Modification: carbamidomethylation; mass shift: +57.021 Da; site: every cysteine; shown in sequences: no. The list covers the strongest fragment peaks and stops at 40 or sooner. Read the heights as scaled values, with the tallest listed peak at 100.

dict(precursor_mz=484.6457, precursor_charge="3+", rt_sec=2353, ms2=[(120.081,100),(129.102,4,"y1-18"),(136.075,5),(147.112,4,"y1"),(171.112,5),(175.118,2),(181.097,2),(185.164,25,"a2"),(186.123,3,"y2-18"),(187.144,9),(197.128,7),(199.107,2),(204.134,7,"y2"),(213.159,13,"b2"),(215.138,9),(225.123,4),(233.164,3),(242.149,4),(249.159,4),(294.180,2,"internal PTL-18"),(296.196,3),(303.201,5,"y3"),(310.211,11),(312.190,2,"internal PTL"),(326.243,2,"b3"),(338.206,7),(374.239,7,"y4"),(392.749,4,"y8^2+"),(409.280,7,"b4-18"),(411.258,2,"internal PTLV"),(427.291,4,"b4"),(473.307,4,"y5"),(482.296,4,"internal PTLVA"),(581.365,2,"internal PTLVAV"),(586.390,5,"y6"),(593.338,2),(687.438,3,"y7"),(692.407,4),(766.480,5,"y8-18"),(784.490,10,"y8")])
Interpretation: VILTLQPTLVAVGK
Estimated confidence: 99%
Next best: -
Calculated mass: 1450.9123 Da | Error: +2.0 ppm | Backbone bonds with an ion: 11 of 13 | Protein: Intercellular adhesion molecule 2 (ICAM2, P13598) | Protein's organism: Homo sapiens | Neutral mass: 1450.915 Da

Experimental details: The sample under study is from Homo sapiens. Experimental condition: material: urine; clinical group: healthy; extract: protein fraction (ultrafiltration retentate, digested); fraction: fraction 3-5; method: LC-MS/MS, Q Exactive. Fragmentation = HCD.